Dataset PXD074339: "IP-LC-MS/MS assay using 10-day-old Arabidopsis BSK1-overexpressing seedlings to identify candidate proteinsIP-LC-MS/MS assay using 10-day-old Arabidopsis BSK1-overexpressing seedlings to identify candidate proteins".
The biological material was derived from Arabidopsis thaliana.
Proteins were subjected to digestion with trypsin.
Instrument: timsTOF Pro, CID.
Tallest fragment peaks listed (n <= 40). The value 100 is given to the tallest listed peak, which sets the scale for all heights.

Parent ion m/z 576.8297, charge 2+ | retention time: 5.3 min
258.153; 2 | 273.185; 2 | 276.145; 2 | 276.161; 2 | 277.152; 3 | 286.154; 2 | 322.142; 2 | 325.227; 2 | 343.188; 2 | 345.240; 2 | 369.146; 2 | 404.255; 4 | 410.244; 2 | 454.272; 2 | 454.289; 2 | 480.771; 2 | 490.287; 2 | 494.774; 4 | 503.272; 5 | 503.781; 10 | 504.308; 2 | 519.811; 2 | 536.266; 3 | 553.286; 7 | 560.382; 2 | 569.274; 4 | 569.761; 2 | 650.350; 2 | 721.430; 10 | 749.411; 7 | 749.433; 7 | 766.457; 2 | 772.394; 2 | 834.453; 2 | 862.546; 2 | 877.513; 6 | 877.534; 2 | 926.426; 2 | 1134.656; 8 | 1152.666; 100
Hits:
1. [+57.0215]-GARPNPVKEK (medium)
Observed mass: 1151.645 Da
Fragment ions: y2-H2O at 258.153, y2 at 276.161, b5^2+ at 277.152, internal-PVK at 325.227, y3 at 404.255, internal-PVKE at 454.272, b9-H2O^2+ at 494.774, b9^2+ at 503.781, y9^2+ at 519.811, b5-NH3 at 536.266, b5 at 553.286, b6 at 650.350, b7 at 749.411, b8 at 877.513, precursor at 1152.666